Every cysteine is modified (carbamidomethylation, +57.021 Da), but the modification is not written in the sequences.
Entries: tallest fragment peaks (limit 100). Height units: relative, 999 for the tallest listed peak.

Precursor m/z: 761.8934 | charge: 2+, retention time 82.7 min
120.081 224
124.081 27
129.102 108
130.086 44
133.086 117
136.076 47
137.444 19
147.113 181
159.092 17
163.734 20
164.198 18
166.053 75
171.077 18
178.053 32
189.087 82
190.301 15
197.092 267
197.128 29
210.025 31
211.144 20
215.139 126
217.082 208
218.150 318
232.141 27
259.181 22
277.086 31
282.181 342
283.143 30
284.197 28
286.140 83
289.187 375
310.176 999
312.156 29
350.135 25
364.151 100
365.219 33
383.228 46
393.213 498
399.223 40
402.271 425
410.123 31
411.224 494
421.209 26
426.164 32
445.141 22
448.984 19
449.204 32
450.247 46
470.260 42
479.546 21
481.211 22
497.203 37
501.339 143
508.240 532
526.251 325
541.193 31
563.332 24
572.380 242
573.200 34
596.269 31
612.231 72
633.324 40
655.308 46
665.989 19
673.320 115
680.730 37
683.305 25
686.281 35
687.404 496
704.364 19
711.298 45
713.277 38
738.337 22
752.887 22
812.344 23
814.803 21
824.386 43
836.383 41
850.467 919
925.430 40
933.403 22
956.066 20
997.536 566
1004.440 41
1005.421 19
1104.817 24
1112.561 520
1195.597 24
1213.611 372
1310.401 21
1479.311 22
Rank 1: VN(-17.03)LTDFYDAVLAAK (confidence 75%); else none of these (confidence 25%)
Observed mass: 1521.772 Da
Ion assignments: 120.081 -> imm. F | 129.102 -> y1-H2O | 130.086 -> y1-NH3 | 136.076 -> imm. Y | 147.113 -> y1 | 189.087 -> internal TD-CO | 197.092 -> b2 | 197.128 -> internal LT-H2O | 215.139 -> internal LT | 217.082 -> internal TD | 218.150 -> y2 | 282.181 -> a3 | 284.197 -> internal AVL | 286.140 -> internal DAV | 289.187 -> y3 | 310.176 -> b3 | 312.156 -> internal N(-17.03)LT | 350.135 -> internal YDA | 364.151 -> internal TDF | 383.228 -> a4 | 393.213 -> b4-H2O | 399.223 -> internal DAVL | 402.271 -> y4 | 411.224 -> b4 | 426.164 -> internal DFY | 449.204 -> internal YDAV | 497.203 -> internal FYDA | 501.339 -> y5 | 508.240 -> b5-H2O | 526.251 -> b5 | 541.193 -> internal DFYD | 572.380 -> y6 | 655.308 -> b6-H2O | 673.320 -> b6 | 687.404 -> y7 | 752.887 -> parent-H2O²⁺ | 836.383 -> b7 | 850.467 -> y8 | 933.403 -> b8-H2O | 997.536 -> y9 | 1004.440 -> b9-H2O | 1005.421 -> b9-NH3 | 1112.561 -> y10 | 1195.597 -> y11-H2O | 1213.611 -> y11

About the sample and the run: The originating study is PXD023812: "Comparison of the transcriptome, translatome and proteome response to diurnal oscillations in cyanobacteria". Organism(s): Synechocystis sp. PCC 6803 substr. GT-I. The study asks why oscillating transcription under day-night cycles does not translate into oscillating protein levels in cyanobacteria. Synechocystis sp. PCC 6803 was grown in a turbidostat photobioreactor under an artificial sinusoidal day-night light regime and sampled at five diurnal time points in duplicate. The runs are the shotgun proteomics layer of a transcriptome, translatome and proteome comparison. Sample details: strain: PCC 6803 substrain GT-I; material: cells; medium: BG-11; setting: turbidostat photobioreactor, artificial day-night light regime, 7% CO2. The protein sample was treated with trypsin for digestion. Data were collected with HCD fragmentation on Q Exactive HF.